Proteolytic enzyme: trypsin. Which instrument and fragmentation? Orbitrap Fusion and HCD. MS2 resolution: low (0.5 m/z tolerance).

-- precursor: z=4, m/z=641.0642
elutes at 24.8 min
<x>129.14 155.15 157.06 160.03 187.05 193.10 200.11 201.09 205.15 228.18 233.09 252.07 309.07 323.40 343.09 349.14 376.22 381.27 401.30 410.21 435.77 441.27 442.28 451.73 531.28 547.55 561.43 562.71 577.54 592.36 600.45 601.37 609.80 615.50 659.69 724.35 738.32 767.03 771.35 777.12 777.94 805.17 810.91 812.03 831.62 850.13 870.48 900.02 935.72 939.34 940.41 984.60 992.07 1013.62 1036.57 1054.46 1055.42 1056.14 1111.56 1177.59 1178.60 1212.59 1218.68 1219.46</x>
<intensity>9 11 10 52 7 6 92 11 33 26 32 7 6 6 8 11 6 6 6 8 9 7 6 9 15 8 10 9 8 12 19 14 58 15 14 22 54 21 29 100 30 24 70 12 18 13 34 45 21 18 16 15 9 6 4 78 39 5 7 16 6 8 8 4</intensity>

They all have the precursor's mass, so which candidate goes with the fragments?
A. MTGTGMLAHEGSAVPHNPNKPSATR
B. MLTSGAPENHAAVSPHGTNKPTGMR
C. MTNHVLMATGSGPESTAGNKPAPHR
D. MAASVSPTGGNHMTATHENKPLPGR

A, namely MTGTGMLAHEGSAVPHNPNKPSATR. In terms of matched b and y ions, the counts are 19 for A, 5 for B, 11 for C and 6 for D.

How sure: near certain
Peaks accounted for:
y(23)³⁺	777.12
y(24)³⁺	810.91
y(11)²⁺	609.80
y(14)²⁺	738.32
y(17)²⁺	900.02
y(8)	870.48
a(2)	205.15
b(2)	233.09
y(18)²⁺	935.72
y(15)²⁺	767.03
y(17)³⁺	600.45
y(16)²⁺	831.62
y(5)	531.28
y(9)	984.60
y(12)²⁺	659.69
y(10)²⁺	561.43
y(1)-H2O	157.06
y(19)²⁺	992.07
y(8)²⁺	435.77
y(11)	1218.68